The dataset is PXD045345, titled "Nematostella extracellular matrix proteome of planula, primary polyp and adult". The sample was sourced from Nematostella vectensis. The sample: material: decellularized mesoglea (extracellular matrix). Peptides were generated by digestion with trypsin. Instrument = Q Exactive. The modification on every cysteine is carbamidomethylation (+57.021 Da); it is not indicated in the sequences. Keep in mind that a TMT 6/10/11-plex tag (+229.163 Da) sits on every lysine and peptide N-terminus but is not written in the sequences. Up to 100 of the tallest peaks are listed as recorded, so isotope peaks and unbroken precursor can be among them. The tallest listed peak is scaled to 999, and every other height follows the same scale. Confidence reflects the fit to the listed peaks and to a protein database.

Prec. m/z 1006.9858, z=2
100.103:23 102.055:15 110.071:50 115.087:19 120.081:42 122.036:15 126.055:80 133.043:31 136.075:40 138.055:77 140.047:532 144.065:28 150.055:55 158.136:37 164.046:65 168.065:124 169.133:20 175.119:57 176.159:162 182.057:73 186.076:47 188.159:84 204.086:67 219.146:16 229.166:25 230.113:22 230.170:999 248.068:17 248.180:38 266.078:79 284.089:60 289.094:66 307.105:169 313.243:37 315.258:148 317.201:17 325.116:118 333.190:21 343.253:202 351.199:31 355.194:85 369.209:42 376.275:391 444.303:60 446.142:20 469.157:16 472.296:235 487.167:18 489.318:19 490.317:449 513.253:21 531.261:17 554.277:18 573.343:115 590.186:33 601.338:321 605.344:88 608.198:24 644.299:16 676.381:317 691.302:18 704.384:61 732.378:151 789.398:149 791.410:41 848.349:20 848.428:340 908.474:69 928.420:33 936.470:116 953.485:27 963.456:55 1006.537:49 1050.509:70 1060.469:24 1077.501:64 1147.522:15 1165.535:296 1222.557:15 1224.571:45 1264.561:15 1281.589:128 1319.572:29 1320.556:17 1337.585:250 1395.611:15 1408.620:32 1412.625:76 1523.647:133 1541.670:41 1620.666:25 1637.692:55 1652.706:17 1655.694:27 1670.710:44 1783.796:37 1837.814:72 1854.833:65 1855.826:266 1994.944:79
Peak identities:
376.275: y1
490.317: y2
605.344: y3
676.381: y4
791.410: y5
848.428: y6
963.456: y7
1077.501: y8
1224.571: y9
1281.589: y10
1412.625: y11
1541.670: y12
1670.710: y13
343.253: b1
472.296: b2
601.338: b3
732.378: b4
789.398: b5
936.470: b6
1050.509: b7
1165.535: b8
1222.557: b9
1337.585: b10
1408.620: b11
1523.647: b12
1637.692: b13
1060.469: y8-NH3
1264.561: y10-NH3
1395.611: y11-NH3
1652.706: y13-H2O
1147.522: b8-H2O
1319.572: b10-H2O
1320.556: b10-NH3
1620.666: b13-NH3
315.258: a1
444.303: a2
573.343: a3
704.384: a4
908.474: a6
102.055: immonium E
120.081: immonium F
230.170: intact tag
Top hit: LEEMGFNDGDAN[+0.9840]NK
Confidence in the match: 99%
PTMs: deamidation on N12
Formula: C79[13C]8H135N19[15N]2O31S
Monoisotopic mass: 2011.9563 Da
Precursor mass error: +0.4 ppm
Backbone bonds with an ion: 13 of 13
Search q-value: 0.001